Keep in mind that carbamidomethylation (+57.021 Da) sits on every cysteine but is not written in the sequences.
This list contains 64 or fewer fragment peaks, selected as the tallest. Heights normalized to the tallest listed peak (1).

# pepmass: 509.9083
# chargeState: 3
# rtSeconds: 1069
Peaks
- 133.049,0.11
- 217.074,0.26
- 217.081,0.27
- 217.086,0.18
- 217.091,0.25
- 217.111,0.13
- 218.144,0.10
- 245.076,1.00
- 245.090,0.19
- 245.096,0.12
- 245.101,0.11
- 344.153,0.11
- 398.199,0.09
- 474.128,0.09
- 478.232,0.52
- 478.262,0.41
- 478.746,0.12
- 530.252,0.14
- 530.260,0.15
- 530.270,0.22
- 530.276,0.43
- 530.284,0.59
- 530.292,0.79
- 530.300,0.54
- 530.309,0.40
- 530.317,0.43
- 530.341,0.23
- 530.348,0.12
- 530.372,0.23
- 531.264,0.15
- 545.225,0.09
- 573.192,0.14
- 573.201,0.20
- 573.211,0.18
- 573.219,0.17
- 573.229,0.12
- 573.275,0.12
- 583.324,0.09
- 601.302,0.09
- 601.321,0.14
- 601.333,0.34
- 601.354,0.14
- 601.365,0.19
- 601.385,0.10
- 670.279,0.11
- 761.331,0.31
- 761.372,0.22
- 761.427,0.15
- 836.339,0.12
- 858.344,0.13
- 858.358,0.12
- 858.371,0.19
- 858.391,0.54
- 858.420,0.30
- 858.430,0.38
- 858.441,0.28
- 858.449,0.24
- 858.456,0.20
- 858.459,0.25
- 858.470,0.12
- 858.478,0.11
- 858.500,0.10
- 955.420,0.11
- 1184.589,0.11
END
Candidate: DEVDGGPPCAPGGTAK (prob. 0.99)
Modifications: only the fixed ones; Formula: C62H98N18O25S; Calculated mass: 1526.6671 Da; Error: +23.5 ppm; Share of listed intensity explained: 29%; Bond coverage: 8 of 15; Residues the ladder does not order: D1-E2, D4-G6, P11-T14, A15-K16
Peak annotations: 217.081 (a2), 218.144 (y2), 245.076 (b2), 344.153 (b3), 478.232 (y10^2+), 530.292 (y6), 545.225 (a6), 573.219 (b6), 583.324 (y7-18), 601.333 (y7), 670.279 (b7), 761.372 (y8), 858.420 (y9), 1184.589 (y13)

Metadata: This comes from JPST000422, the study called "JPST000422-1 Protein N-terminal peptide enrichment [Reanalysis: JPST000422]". Digestion: trypsin. What were the spectra measured on? Orbitrap Fusion Lumos.